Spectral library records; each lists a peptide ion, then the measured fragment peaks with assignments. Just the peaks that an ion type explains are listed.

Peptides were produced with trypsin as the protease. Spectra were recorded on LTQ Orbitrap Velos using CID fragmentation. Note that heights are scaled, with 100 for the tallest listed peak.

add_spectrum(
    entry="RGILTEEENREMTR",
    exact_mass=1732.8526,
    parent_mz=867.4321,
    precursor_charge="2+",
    x=[407.207,518.239,536.251,652.381,670.387,692.348,760.871,771.867,780.378,780.877,788.388,789.383,799.431,806.393,917.427,928.473,935.433,1042.516,1046.468,1064.480,1198.616,1310.633,1327.666,1542.730,1559.735,1577.762],
    RelativeIntensity=[4,11,4,1,17,4,10,3,19,22,2,100,14,10,6,11,7,5,6,8,10,1,2,2,1,1],
    ion=["y3","y4-H2O","y4","b6-H2O","b6","y5","y12++","b13-NH3++","b13++","y13-NH3++","y6-H2O","y13++","b7","y6","y7-H2O","b8","y7","b9","y8-H2O","y8","b10","b11-NH3","b11","b13-NH3","b13","y13"]
)
Certainty: very high

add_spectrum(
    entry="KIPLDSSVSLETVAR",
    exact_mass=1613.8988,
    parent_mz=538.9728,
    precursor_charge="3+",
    x=[175.119,246.156,345.225,379.213,388.220,411.739,420.747,446.272,464.260,511.798,520.802,557.303,575.315,585.324,635.848,676.378,678.362,685.384,688.394,720.900,757.419,775.431,840.480],
    RelativeIntensity=[15,28,35,25,25,49,27,60,37,100,77,33,85,72,48,18,16,41,19,25,19,39,26],
    ion=["y1","y2","y3","y7-H2O++","y7++","b8-H2O++","b8++","y4","b9++","b10-H2O++","b10++","y5-H2O","y5","b11++","b12++","b13-H2O++","y13-H2O++","b13++","y6","b14++","y7-H2O","y7","b8"]
)
Certainty: very high

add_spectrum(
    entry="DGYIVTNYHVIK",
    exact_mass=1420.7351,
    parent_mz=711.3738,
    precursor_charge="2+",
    x=[336.119,359.264,449.203,496.325,543.818,548.271,625.350,649.316,653.861,659.386,773.431,874.480,926.418,973.548,1063.480,1086.632,1162.554,1275.638],
    RelativeIntensity=[51,8,40,29,30,24,13,8,28,17,30,100,9,99,11,25,19,20],
    ion=["b3","y3","b4","y4","y9++","b5","y10++","b6","y11++","y5","y6","y7","b8","y8","b9","y9","b10","b11"]
)
Certainty: very high